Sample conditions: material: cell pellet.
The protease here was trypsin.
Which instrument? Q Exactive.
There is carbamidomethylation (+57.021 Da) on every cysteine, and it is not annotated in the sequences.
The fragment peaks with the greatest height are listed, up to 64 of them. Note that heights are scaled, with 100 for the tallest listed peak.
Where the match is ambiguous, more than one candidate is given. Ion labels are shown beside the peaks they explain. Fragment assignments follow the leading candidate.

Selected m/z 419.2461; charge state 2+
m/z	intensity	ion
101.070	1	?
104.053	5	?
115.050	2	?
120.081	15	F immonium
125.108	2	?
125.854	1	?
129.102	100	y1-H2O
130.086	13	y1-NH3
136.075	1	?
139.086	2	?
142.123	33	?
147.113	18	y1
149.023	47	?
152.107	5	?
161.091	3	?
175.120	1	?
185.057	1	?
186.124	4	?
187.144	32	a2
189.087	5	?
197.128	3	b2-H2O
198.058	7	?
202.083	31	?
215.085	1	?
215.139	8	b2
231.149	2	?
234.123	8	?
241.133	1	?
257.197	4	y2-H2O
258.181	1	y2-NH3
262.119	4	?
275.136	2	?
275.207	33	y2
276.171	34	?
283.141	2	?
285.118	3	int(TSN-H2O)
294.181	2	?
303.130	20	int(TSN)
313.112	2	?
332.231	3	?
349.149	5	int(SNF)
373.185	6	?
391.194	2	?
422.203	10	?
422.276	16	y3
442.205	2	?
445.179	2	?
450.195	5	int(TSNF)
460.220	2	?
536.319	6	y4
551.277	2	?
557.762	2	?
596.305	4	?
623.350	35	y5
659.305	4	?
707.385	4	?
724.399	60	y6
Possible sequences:
* ITSNFKK: firm, 99%
Modifications: none
Elemental formula: C38H64N10O11
Error: +2.4 ppm
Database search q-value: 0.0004
Residues whose order the peaks leave open: none